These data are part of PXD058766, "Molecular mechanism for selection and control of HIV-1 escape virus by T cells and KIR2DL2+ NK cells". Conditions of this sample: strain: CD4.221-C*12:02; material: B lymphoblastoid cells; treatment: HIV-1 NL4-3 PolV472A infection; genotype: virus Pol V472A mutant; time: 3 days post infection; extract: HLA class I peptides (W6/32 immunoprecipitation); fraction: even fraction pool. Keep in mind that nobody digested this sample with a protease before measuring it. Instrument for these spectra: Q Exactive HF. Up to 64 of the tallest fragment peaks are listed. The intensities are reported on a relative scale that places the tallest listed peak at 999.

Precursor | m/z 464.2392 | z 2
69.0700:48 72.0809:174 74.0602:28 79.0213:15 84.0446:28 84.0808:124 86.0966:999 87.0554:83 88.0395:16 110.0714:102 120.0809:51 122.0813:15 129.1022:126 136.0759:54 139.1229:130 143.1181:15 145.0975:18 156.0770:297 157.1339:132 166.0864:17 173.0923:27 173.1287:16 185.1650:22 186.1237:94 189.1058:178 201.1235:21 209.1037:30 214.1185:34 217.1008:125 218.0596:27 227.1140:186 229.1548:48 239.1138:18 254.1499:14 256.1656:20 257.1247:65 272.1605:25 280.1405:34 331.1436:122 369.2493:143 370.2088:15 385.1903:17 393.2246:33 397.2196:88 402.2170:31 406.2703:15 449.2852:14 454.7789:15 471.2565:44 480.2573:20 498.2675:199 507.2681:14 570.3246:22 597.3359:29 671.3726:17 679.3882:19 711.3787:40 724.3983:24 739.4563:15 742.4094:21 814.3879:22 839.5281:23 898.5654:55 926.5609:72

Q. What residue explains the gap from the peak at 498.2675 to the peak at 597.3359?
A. The match is valine (V): gap 99.0684, residue mass 99.0684.

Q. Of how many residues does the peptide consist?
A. It contains 9 residues.

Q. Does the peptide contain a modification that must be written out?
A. No modification to report.

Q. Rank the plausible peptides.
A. ICNVTGIAH, very high, 99%

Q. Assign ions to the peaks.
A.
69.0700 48 unassigned
72.0809 174 immonium V
74.0602 28 immonium T
79.0213 15 unassigned
84.0446 28 unassigned
84.0808 124 unassigned
86.0966 999 immonium L/I
87.0554 83 immonium N
88.0395 16 unassigned
110.0714 102 immonium H
120.0809 51 unassigned
122.0813 15 unassigned
129.1022 126 unassigned
136.0759 54 unassigned
139.1229 130 unassigned
143.1181 15 unassigned
145.0975 18 unassigned
156.0770 297 y1
157.1339 132 unassigned
166.0864 17 unassigned
173.0923 27 unassigned
173.1287 16 int(VT-CO)
185.1650 22 unassigned
186.1237 94 int(NV-CO)
189.1058 178 a2
201.1235 21 int(VT)
209.1037 30 y2-H2O
214.1185 34 int(NV)
217.1008 125 b2
218.0596 27 int(CN)
227.1140 186 y2
229.1548 48 unassigned
239.1138 18 unassigned
254.1499 14 int(TGI-H2O)
256.1656 20 unassigned
257.1247 65 unassigned
272.1605 25 int(TGI)
280.1405 34 unassigned
331.1436 122 b3
369.2493 143 unassigned
370.2088 15 unassigned
385.1903 17 unassigned
393.2246 33 unassigned
397.2196 88 y4
402.2170 31 unassigned
406.2703 15 unassigned
449.2852 14 unassigned
454.7789 15 unassigned
471.2565 44 unassigned
480.2573 20 y5-H2O
498.2675 199 y5
507.2681 14 unassigned
570.3246 22 unassigned
597.3359 29 y6
671.3726 17 unassigned
679.3882 19 unassigned
711.3787 40 y7
724.3983 24 unassigned
739.4563 15 unassigned
742.4094 21 unassigned
814.3879 22 y8
839.5281 23 unassigned
898.5654 55 unassigned
926.5609 72 unassigned

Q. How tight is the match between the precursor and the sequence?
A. Compared with the calculated m/z (464.2395), the error amounts to -0.6 ppm.

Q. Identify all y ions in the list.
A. y1, y2, y4, y5, y6, y7 and y8.

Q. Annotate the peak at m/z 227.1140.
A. m/z 227.1140 is identified as y2, representing the last 2 residues (AH), charge 1+.

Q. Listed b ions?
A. b2 and b3.